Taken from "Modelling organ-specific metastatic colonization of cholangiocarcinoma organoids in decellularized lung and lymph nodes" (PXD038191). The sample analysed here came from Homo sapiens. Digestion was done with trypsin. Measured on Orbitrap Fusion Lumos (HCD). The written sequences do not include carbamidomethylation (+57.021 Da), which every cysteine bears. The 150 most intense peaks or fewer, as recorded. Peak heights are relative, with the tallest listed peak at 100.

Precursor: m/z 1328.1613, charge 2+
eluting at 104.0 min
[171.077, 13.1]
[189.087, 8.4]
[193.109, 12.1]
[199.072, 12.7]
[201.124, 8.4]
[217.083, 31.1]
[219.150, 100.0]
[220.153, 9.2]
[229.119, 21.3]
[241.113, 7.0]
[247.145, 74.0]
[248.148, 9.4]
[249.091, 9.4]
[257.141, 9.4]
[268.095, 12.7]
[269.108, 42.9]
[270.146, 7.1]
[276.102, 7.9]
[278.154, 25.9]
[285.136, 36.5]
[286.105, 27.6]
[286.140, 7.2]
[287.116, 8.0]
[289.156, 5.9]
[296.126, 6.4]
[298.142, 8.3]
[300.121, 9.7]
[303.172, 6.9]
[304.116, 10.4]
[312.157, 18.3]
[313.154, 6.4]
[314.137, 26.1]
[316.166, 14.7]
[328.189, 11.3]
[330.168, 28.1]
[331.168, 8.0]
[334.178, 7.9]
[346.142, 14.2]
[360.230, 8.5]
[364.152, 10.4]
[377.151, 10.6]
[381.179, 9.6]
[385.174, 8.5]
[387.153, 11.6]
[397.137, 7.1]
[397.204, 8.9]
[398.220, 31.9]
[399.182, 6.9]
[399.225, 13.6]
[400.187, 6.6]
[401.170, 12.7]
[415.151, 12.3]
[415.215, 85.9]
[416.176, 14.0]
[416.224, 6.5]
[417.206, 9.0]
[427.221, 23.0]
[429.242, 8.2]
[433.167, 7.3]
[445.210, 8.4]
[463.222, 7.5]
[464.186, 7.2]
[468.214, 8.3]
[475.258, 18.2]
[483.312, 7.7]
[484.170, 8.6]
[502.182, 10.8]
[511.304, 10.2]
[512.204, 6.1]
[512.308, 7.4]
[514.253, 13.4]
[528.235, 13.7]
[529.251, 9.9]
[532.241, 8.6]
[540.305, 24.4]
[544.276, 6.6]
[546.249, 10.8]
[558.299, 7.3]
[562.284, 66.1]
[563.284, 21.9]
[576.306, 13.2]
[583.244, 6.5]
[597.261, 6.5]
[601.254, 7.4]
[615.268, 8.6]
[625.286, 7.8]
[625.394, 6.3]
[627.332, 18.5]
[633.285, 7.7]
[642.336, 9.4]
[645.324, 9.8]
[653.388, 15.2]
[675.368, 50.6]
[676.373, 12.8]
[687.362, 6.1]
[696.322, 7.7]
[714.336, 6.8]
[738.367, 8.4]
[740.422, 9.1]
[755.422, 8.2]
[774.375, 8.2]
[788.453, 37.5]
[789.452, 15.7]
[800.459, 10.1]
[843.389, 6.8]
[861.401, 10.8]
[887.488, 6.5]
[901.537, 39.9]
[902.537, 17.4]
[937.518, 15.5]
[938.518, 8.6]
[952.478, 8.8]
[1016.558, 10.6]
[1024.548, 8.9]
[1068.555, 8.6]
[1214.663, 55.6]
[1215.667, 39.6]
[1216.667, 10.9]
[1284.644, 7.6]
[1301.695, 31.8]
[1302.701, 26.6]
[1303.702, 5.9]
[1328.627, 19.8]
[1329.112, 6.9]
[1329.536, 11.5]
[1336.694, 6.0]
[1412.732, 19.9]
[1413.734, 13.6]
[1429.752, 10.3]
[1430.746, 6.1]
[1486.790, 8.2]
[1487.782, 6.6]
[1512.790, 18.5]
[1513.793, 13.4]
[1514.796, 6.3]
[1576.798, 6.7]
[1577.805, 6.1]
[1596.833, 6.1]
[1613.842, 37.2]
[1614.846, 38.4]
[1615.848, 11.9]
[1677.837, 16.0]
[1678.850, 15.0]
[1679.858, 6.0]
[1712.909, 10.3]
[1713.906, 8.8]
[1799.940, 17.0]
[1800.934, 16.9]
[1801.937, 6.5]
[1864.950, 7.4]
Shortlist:
  FVLDTSESVTM(ox)QSPTDILLFHMK	confident
PTMs: oxidation on M11
Formula: C118H187N27O38S2
Monoisotopic mass: 2654.2972 Da
Error: +4.1 ppm
Share of listed intensity explained: 73%
Backbone bonds with an ion: 16 of 22
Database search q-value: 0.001
From protein: Collagen alpha-2(VI) chain (COL6A2, P12110)
Residues whose order the peaks leave open: F1-V2, S6-V9, P14-T15, M22-K23
Ions assigned: 171.077 -> internal TS-H2O, 189.087 -> internal TS, 199.072 -> internal DT-H2O, 201.124 -> internal VT, 217.083 -> internal DT, 219.150 -> a2, 220.153 -> a2 iso1, 229.119 -> internal LD, 241.113 -> internal HM-CO, 247.145 -> b2, 248.148 -> b2 iso1, 249.091 -> internal TM(ox), 257.141 -> internal FH-CO, 269.108 -> internal HM, 276.102 -> internal M(ox)Q, 278.154 -> y2, 285.136 -> internal FH, 286.105 -> internal DTS-H2O, 286.140 -> internal SPT, 296.126 -> internal PTD-H2O, 304.116 -> internal DTS, 312.157 -> internal LDT-H2O, 313.154 -> internal QSP, 314.137 -> internal PTD, 328.189 -> internal VLD, 330.168 -> internal LDT, 331.168 -> internal LDT iso1, 360.230 -> b3, 377.151 -> internal TM(ox)Q, 397.204 -> y3-H2O, 398.220 -> internal LFH, 399.225 -> internal LFH iso1, 401.170 -> internal SPTD, 415.215 -> y3, 416.176 -> internal FHM, 427.221 -> internal PTDI, 464.186 -> internal TM(ox)QS, 475.258 -> b4, 511.304 -> internal LLFH, 540.305 -> internal PTDIL, 544.276 -> y4-H2O, 558.299 -> b5-H2O, 562.284 -> y4, 563.284 -> y4 iso1, 576.306 -> b5, 645.324 -> b6-H2O, 653.388 -> internal PTDILL, 675.368 -> y5, 676.373 -> y5 iso1, 774.375 -> b7-H2O, 788.453 -> y6, 789.452 -> y6 iso1, 861.401 -> b8-H2O, 901.537 -> y7, 902.537 -> y7 iso1, 1016.558 -> y8, 1214.663 -> y10, 1215.667 -> y10 iso1, 1216.667 -> y10 iso2, 1301.695 -> y11, 1302.701 -> y11 iso1, 1303.702 -> y11 iso2, 1412.732 -> y12-NH3, 1413.734 -> y12-NH3 iso1, 1429.752 -> y12, 1430.746 -> y12 iso1, 1512.790 -> y13-CH4SO, 1513.793 -> y13-CH4SO iso1, 1514.796 -> y13-CH4SO iso2, 1576.798 -> y13, 1577.805 -> y13 iso1, 1613.842 -> y14-CH4SO, 1614.846 -> y14-CH4SO iso1, 1615.848 -> y14-CH4SO iso2, 1677.837 -> y14, 1678.850 -> y14 iso1, 1679.858 -> y14 iso2, 1712.909 -> y15-CH4SO, 1713.906 -> y15-CH4SO iso1, 1799.940 -> y16-CH4SO, 1800.934 -> y16-CH4SO iso1, 1801.937 -> y16-CH4SO iso2